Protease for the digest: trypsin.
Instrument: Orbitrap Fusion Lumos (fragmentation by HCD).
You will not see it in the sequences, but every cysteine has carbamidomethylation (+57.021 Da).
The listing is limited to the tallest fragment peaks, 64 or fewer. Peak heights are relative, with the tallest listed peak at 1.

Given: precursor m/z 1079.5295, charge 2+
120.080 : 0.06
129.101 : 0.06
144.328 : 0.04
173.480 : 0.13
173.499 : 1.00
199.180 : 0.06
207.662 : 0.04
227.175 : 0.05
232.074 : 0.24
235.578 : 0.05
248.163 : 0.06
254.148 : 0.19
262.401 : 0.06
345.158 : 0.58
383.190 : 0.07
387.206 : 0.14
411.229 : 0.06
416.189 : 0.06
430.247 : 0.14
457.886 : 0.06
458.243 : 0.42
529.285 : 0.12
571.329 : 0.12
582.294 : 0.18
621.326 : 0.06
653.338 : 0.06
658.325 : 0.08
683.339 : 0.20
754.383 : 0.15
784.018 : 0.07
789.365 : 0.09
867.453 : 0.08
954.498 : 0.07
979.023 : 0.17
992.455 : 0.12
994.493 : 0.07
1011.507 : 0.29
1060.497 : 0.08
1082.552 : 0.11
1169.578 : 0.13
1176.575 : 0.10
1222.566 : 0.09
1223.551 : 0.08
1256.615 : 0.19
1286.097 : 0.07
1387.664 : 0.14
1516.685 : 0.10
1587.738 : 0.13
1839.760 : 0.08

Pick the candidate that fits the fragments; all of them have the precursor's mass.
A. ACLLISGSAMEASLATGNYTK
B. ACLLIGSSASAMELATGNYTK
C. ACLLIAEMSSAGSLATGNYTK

Candidate C, ACLLIAEMSSAGSLATGNYTK. Totals of matched b and y ions: 12 for A, 11 for B and 18 for C.

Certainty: confident, 99%
Peak annotations: b3 = 345.158; b4 = 458.243; y10 = 1011.507; b2 = 232.074; y6 = 683.339; y13 = 1256.615; y5 = 582.294; y7 = 754.383; internal-CLL = 387.206; y14 = 1387.664; a4 = 430.247; y12 = 1169.578; y16 = 1587.738; b5 = 571.329; y11 = 1082.552; y15 = 1516.685; y8 = 867.453; y9 = 954.498; y10-NH3 = 994.493; y1-H2O = 129.101; y3 = 411.229; y2 = 248.163; internal-LL-CO = 199.180; internal-LL = 227.175